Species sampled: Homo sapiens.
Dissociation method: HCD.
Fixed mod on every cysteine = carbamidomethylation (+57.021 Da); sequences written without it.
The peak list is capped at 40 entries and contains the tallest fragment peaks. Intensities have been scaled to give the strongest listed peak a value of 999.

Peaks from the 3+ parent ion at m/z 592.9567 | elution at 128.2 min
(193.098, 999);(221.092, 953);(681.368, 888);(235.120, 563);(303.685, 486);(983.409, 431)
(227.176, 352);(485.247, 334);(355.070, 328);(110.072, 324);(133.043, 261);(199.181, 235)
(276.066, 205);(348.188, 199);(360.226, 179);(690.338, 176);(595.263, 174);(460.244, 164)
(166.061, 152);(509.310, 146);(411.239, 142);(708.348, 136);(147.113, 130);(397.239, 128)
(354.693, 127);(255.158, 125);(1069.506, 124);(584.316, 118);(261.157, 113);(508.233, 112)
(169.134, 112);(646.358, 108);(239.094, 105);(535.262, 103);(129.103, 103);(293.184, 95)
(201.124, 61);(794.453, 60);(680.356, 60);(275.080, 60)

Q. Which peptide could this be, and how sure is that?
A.
1) PHLCSICDLPVHSNK | confident, 99%

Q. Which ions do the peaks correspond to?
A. 110.07: imm H, 129.10: y1-H2O, 133.04: imm C(cam), 147.11: y1, 201.12: internal SI, 235.12: b2, 261.16: y2, 276.07: internal CD, 348.19: y3, 485.25: y4, 508.23: b4, 535.26: y9²⁺, 584.32: y5, 595.26: b5, 680.36: a6, 681.37: y6, 690.34: b6-H2O, 708.35: b6, 794.45: y7, 983.41: b8, 1069.51: y9